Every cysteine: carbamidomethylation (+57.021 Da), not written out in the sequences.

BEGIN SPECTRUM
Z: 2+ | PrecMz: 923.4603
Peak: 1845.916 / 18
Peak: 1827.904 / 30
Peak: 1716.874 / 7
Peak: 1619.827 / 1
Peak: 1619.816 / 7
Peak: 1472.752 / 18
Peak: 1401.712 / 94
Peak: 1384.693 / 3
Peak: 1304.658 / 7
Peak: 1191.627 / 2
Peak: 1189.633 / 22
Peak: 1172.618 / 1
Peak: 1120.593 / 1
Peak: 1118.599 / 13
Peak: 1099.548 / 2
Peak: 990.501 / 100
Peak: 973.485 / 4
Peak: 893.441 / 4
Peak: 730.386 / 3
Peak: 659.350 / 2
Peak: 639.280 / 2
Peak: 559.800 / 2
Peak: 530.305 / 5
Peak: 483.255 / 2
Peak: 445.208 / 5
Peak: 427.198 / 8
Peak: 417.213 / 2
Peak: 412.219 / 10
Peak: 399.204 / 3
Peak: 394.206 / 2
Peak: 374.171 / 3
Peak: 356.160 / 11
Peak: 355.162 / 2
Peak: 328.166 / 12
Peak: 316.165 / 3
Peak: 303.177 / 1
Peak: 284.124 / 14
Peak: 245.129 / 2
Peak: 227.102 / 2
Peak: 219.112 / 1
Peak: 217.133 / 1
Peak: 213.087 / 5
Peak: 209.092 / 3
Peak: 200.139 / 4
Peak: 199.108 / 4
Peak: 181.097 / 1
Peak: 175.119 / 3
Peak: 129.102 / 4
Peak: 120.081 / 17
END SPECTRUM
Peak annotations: 175.119 -> y1 +R, 303.177 -> y2 +Q, 530.305 -> y4 +QV, 659.350 -> y5 +E, 730.386 -> y6 +A, 893.441 -> y7 +Y, 990.501 -> y8 +P, 1118.599 -> y9 +K, 559.800 -> y9^2, 1189.633 -> y10 +A, 1304.658 -> y11 +D, 1401.712 -> y12 +P, 1472.752 -> y13 +A, 1619.816 -> y14 +F, 1716.874 -> y15 +P, 227.102 -> b2 +EP, 374.171 -> b3 +F, 445.208 -> b4 +A, 1384.693 -> y12-17, 209.092 -> b2-18, 356.160 -> b3-18, 427.198 -> b4-18, 639.280 -> b6-18, 199.108 -> a2, 417.213 -> a4, 1845.916 -> prec, 200.139 -> internal AK, 213.087 -> internal PD, 217.133 -> internal PF-28, 219.112 -> internal FA, 245.129 -> internal PF, 284.124 -> internal APD, 316.165 -> internal PFA, 355.162 -> internal APDA, 412.219 -> internal PDAK, 120.081 -> Imm-F
Interpretation: EPFAPDAKPYAEQVQR
Chance of being right: 99%
Monoisotopic mass: 1844.9057 Da | Precursor mass error: +0.2 ppm | Share of listed intensity explained: 87% | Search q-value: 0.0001 | Protein: Fatty acid synthase (LOC113498344, A0A7E5W0P0) | Protein positions: 1379-1394 | Species: Trichoplusia ni | Measured neutral mass: 1844.906 Da | Order taken from the database: Q13-V14

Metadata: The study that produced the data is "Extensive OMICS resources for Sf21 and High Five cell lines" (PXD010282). The study's record names Spodoptera frugiperda and Trichoplusia ni. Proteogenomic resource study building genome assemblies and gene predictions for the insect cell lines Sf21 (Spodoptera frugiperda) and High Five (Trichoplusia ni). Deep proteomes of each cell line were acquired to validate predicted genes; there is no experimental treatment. Experimental condition: strain: High Five; material: cells; extract: tryptic peptides, high pH reversed-phase prefractionated; method: MaxQuant Andromeda peak list, HCD FTMS. Proteolysis was carried out with trypsin. Fragment peaks have been charge-reduced to 1+ wherever their charge could be determined.